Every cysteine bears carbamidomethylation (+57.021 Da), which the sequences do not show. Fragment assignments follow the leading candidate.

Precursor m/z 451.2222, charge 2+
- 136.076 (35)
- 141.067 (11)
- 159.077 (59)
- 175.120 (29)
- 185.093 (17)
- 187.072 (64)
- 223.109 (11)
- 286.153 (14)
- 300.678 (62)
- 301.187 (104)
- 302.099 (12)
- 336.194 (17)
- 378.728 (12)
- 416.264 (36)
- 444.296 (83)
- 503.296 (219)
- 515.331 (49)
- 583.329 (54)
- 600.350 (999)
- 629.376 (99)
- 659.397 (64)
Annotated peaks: y1 at 175.120; y3 at 416.264; y4 at 503.296; y5 at 600.350; y5²⁺ at 300.678; b2 at 187.072; b3 at 302.099; y2-NH3 at 286.153; y5-NH3 at 583.329; a2 at 159.077; internal PS at 185.093
Candidate sequences:
#1 DADPSLQR | confident, 99%
Calculated monoisotopic mass: 900.4301 Da; Mass error: -0.3 ppm; Explained intensity: 76%; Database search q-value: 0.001; Species: Homo sapiens; Neutral mass: 900.430 Da; Peptide ends: one end was not made by the enzyme; Residues the ladder does not order: D1-A2, L6-Q7

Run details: The sample material stems from Homo sapiens. Recorded for this sample: clinical group: ovarian cancer metastasis; extract: ECM enrichment, urea solubilization, trypsin digest. The protease here was trypsin. Spectra were acquired on Q Exactive.